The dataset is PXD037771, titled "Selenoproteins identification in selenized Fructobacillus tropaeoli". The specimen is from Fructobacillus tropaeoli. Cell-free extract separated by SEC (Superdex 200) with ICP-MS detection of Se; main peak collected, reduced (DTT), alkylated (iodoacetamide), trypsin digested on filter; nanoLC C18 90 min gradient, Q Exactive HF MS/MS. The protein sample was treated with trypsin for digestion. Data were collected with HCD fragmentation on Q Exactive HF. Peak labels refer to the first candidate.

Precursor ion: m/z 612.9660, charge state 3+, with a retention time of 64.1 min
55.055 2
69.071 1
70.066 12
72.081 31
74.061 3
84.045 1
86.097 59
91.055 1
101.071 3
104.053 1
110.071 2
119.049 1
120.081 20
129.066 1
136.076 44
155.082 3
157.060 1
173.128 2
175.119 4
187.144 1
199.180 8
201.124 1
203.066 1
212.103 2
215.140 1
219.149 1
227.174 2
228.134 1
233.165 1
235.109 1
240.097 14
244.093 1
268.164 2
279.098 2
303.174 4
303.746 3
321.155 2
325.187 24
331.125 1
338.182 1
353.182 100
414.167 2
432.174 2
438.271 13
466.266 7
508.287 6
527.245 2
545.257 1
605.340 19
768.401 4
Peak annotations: 175.119 is y1 +R, 338.182 is y2 +Y, 508.287 is y4 +GI, 605.340 is y5 +P, 303.174 is y5 2+, 768.401 is y6 +Y, 203.066 is b2 +SD, 331.125 is b3 +Q, 432.174 is b4 +T, 545.257 is b5 +L, 321.155 is y2-NH3, 414.167 is b4-H2O, 527.245 is b5-H2O, 155.082 is internal-PG, 187.144 is internal-TL-CO, 215.140 is internal-TL, 244.093 is internal-DQ, 268.164 is internal-PGI, 279.098 is internal-YD, 70.066 is immonium P, 72.081 is immonium V, 74.061 is immonium T, 84.045 is immonium Q-NH3, 86.097 is immonium L/I, 101.071 is immonium Q, 120.081 is immonium F, 136.076 is immonium Y
Call: SDQTLYDFVYPGIYR
Confidence: 0.99
Mass error: +1.7 ppm
Explained intensity: 55%
Bond coverage: 9 of 14
Order not fixed by the main ion series: S1-D2, Y6-V9, G12-I13